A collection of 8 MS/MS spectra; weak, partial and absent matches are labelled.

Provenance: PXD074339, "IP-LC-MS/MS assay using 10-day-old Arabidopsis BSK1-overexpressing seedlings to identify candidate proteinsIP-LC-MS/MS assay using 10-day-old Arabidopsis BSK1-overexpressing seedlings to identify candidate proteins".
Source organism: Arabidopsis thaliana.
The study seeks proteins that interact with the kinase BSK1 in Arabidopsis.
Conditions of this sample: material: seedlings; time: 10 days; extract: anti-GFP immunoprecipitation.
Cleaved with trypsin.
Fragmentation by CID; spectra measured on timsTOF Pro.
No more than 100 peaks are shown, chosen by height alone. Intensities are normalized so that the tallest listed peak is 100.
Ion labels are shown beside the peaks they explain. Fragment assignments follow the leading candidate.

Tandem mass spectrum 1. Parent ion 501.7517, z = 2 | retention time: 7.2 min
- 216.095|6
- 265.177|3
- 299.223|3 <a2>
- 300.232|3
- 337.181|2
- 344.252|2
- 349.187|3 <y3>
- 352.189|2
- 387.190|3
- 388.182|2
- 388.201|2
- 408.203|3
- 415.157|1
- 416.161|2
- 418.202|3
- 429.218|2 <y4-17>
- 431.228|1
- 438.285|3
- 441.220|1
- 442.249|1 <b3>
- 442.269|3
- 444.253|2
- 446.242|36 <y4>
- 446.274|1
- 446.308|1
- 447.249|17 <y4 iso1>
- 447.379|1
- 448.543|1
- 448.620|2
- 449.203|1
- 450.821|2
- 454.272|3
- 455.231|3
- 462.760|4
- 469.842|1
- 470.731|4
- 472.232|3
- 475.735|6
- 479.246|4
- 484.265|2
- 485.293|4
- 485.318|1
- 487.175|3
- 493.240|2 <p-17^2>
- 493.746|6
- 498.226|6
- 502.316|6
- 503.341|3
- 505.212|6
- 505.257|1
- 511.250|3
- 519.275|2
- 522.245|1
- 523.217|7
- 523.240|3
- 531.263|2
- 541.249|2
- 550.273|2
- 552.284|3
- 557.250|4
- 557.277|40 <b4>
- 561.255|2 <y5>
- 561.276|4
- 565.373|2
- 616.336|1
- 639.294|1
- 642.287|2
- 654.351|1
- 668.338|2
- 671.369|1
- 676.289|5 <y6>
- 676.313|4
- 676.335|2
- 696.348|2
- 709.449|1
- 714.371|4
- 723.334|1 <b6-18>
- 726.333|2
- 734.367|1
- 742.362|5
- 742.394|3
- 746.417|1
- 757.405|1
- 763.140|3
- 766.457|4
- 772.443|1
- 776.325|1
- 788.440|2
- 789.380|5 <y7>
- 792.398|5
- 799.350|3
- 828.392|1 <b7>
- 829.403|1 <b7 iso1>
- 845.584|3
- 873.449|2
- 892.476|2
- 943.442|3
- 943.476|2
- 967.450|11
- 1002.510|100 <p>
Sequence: (cam)-RLDDPSSR
Estimated confidence: 0.80
Neutral mass: 1001.489 Da

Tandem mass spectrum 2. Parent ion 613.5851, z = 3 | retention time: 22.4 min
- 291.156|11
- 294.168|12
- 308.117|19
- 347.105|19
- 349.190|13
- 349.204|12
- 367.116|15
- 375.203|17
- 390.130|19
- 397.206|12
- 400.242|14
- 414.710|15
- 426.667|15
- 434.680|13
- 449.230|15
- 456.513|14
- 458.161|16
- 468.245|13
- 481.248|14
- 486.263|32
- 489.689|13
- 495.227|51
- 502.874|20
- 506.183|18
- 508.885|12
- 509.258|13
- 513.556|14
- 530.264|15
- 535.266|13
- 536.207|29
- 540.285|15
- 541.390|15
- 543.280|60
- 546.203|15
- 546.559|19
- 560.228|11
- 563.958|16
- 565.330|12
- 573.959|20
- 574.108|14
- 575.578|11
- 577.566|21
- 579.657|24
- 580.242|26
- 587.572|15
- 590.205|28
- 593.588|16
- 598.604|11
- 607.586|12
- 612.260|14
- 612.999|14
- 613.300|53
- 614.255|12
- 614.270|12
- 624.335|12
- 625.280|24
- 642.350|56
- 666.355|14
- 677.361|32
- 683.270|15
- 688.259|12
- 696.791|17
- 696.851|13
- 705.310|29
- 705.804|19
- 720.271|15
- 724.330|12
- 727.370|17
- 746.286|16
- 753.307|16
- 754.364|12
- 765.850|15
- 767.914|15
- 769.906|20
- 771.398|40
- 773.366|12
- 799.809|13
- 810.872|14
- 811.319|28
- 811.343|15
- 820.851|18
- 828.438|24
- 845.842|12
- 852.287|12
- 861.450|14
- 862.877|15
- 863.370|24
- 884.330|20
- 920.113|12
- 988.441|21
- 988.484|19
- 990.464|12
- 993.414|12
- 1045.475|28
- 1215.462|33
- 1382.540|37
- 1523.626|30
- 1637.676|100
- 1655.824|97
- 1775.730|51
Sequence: no peptide assigned
Neutral mass: 1837.733 Da

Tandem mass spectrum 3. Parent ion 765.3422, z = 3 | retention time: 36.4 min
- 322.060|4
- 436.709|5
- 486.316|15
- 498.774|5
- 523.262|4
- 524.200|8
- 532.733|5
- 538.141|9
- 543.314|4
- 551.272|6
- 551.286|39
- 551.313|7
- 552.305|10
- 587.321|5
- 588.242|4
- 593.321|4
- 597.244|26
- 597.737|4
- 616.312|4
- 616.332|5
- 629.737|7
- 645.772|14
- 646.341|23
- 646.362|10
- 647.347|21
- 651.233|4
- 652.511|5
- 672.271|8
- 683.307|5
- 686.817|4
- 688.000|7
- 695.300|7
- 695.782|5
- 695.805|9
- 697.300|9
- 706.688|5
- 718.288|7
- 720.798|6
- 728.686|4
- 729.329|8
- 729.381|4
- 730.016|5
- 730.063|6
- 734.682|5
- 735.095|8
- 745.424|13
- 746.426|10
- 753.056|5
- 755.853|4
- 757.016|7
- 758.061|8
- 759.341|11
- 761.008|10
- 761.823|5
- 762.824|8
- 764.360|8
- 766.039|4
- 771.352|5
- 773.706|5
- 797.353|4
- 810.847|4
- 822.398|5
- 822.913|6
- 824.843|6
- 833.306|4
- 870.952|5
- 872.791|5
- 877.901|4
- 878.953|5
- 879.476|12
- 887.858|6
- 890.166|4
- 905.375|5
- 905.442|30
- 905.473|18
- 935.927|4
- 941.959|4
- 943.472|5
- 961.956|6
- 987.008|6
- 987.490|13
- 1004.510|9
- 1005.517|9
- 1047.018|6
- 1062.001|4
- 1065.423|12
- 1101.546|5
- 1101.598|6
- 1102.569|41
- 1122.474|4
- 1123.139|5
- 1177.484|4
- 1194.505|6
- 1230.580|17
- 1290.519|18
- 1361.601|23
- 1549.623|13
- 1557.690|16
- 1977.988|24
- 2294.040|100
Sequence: not identified
Neutral mass: 2293.005 Da

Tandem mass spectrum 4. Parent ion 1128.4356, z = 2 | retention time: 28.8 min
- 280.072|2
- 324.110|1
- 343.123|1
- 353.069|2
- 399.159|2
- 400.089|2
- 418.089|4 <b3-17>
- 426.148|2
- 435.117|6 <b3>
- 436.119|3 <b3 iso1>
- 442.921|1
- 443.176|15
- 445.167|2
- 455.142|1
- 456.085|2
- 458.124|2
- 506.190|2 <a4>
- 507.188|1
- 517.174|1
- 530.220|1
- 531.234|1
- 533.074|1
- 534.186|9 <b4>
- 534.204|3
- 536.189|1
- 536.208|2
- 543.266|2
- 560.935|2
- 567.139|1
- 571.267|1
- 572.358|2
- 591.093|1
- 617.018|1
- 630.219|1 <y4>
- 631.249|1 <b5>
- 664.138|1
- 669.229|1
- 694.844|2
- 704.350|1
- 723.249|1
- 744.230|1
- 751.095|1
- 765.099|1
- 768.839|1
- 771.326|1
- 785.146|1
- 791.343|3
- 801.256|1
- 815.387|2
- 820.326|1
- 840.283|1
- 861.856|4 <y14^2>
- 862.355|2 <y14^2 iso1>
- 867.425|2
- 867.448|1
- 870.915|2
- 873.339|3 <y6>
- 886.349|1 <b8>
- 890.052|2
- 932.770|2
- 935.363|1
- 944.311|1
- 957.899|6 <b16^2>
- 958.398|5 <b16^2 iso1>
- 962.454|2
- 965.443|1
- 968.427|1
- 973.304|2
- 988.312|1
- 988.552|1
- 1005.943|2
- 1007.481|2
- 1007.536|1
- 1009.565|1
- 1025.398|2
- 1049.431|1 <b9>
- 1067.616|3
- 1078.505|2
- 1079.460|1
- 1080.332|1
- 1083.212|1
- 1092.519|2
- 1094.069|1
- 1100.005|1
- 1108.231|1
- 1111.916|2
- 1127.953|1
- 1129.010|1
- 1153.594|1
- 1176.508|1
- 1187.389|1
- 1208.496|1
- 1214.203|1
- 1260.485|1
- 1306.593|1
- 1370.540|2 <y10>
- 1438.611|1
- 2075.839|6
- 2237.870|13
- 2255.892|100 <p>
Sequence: C(cam)NC(cam)VPPGTYGNYDKC(cam)QC(cam)Y
Estimated confidence: 0.90
PTMs: carbamidomethylation on C1, carbamidomethylation on C3, carbamidomethylation on C15 and carbamidomethylation on C17
Elemental formula: C93H134N26O32S4
Error: +1.2 ppm
Neutral mass: 2254.857 Da

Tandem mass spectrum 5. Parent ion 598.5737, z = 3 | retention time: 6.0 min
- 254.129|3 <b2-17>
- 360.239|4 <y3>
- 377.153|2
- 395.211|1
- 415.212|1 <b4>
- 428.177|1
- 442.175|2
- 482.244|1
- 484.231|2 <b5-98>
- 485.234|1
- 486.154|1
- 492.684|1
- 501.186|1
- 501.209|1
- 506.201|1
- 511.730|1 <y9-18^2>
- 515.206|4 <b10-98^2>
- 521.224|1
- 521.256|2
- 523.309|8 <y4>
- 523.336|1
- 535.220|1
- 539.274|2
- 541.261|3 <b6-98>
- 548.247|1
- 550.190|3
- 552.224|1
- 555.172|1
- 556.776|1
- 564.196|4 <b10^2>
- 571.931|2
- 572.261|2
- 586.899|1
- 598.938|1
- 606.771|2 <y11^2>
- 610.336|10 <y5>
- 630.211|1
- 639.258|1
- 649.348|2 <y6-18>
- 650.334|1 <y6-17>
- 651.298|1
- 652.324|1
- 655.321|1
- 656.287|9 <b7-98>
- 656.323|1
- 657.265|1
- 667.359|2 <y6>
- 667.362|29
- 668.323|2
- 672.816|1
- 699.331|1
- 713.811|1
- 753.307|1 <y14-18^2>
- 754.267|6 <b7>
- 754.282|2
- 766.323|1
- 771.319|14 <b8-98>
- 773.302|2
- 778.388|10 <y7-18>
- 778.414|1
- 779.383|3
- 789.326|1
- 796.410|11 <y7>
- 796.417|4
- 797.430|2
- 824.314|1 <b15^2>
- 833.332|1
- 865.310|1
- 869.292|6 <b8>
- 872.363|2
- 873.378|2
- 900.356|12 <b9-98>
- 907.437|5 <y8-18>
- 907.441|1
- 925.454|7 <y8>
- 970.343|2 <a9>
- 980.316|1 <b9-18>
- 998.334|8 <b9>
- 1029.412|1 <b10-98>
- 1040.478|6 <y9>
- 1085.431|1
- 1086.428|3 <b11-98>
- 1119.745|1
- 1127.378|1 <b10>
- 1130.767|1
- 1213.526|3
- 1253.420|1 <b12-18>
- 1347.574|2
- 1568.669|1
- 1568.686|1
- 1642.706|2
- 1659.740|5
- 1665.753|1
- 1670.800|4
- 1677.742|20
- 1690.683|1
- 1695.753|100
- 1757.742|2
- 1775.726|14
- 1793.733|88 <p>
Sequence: NRSGS(ph)GDDEEGSYGRK
Estimated confidence: 0.55
Not ruled out: NRS(ph)GSGDDEEGSYGRK 0.40
The fragments leave the site open.
Neutral mass: 1792.699 Da

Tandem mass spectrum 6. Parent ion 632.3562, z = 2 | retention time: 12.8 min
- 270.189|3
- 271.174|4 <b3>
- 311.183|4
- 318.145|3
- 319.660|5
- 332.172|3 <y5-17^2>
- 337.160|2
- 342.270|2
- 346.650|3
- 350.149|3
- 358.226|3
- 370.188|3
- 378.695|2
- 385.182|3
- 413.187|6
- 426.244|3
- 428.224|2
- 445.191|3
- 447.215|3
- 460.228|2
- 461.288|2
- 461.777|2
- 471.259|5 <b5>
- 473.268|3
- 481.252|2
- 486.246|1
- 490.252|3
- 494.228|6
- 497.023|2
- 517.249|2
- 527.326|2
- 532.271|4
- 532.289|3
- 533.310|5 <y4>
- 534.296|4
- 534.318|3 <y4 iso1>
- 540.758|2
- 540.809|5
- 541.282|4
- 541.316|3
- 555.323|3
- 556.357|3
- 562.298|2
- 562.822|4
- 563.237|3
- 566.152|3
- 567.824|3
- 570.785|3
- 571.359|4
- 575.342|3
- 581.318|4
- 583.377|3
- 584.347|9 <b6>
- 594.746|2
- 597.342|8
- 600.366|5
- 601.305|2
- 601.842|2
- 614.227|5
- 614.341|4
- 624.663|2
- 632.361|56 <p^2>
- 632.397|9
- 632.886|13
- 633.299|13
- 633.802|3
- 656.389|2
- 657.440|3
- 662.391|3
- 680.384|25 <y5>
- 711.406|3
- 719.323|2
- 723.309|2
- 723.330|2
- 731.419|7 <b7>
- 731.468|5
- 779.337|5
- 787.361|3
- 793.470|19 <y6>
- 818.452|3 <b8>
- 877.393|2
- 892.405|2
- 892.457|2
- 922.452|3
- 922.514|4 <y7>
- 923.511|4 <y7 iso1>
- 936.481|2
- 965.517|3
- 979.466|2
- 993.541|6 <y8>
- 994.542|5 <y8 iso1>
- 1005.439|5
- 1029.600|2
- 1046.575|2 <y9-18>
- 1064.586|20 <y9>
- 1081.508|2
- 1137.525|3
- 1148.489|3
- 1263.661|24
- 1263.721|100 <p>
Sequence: AKAAEIFSNK(cam)K
Estimated confidence: 0.70
Neutral mass: 1262.698 Da

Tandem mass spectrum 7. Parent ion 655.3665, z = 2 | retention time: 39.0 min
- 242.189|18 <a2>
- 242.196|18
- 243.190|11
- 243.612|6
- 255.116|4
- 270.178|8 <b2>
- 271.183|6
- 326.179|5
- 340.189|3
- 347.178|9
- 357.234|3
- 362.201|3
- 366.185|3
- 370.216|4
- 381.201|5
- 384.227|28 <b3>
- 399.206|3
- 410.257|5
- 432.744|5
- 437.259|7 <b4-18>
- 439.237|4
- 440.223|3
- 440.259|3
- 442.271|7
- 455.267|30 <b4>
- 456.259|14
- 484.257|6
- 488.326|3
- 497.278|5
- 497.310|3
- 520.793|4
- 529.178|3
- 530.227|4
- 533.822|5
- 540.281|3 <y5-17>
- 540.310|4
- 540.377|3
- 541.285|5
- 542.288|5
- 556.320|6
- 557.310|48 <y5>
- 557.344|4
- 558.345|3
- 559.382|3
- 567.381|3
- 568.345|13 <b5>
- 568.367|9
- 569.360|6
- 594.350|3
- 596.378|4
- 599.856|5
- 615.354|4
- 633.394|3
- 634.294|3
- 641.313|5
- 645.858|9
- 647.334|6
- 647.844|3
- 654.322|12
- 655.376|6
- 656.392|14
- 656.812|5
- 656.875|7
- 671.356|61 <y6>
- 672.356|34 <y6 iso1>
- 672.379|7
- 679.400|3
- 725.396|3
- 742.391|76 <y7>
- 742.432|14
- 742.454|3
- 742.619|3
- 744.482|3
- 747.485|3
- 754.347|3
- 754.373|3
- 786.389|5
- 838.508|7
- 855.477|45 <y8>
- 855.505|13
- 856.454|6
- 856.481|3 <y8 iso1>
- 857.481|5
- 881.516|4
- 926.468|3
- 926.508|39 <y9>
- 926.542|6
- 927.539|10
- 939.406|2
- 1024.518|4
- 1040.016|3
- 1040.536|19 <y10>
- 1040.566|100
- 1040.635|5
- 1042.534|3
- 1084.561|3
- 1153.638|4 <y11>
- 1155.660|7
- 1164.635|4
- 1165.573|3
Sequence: (cam)-VINALANPIDGR
Estimated confidence: 0.85
PTMs: carbamidomethylation on the N-terminus
Elemental formula: C56H96N18O18
Error: +2.6 ppm
From protein: ATP synthase subunit alpha, chloroplastic (atpA, P56757)
Neutral mass: 1308.718 Da

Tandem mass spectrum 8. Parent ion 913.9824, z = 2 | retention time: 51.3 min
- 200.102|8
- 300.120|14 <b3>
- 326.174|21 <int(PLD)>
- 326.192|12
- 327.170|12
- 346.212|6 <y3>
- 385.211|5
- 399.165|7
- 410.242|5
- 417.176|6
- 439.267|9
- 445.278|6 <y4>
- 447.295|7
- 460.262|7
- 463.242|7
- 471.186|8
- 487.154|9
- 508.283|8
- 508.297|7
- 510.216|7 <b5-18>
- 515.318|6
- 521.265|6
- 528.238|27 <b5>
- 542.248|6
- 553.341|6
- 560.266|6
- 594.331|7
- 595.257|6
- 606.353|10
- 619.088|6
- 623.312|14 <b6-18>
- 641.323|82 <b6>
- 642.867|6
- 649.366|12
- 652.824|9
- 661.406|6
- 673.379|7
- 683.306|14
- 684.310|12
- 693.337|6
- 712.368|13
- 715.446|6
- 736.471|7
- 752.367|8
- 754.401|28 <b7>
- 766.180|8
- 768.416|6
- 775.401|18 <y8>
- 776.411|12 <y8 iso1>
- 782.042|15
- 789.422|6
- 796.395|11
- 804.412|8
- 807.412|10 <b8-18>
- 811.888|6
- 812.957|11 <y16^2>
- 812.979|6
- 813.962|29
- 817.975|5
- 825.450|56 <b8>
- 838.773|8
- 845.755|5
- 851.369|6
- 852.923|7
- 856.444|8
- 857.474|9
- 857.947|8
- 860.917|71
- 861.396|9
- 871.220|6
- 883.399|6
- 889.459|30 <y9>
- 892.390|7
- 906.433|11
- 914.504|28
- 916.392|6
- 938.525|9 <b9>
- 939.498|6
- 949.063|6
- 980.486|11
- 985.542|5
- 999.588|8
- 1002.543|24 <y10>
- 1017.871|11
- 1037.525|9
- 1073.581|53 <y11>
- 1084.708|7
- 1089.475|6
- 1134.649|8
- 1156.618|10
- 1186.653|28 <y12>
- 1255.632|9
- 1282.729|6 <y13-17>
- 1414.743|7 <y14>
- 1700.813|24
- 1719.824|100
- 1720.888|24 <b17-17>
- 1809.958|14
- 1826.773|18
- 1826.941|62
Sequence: DSPLDIIAINDTGGVKQA
Estimated confidence: 0.99
PTMs: none
Elemental formula: C78H131N21O29
Error: +4.4 ppm
Neutral mass: 1825.950 Da